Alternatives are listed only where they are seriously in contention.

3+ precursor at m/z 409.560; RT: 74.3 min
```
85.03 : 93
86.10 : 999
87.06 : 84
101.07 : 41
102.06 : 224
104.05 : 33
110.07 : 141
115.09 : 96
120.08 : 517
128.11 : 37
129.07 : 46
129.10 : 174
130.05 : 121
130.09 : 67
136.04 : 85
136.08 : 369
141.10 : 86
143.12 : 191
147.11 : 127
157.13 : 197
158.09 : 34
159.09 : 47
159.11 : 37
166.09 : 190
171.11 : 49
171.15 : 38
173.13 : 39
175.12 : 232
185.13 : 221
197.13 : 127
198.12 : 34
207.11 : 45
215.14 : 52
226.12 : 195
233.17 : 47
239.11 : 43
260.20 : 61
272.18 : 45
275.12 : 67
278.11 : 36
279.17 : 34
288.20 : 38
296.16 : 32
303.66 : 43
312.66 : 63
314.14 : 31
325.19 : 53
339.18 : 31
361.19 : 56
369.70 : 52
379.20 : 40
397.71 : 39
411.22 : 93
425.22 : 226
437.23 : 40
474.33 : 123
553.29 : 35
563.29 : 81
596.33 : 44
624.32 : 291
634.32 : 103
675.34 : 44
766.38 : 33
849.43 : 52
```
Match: RASHTAPQVLF [high]
PTMs: none
Calculated mass: 1225.6568 Da
Backbone bonds with an ion: 7 of 10
Taxon: Mus musculus
Measured neutral mass: 1225.658 Da
Termini: one end was not made by the enzyme
Residues the ladder does not order: R1-S3, H4-T5
Peak labels: 86.10 Imm-L/I, 120.08 Imm-F, 624.32 b6, 425.22 b8++, 166.09 y1, 110.07 Imm-H, 312.66 b6++, 361.19 b7++, 325.19 int(PQV), 849.43 b8, 596.33 a6, 303.66 b6-H2O++, 101.07 Imm-Q, 553.29 b5, 279.17 y2, 158.09 b3++

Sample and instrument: Source organism: Mus musculus. The sample: material: whole brain lysate immunoprecipitate; treatment: control IgG IP; extract: gel plug in-gel tryptic digest. The digestion used trypsin. Acquisition: HCD on Q Exactive Plus.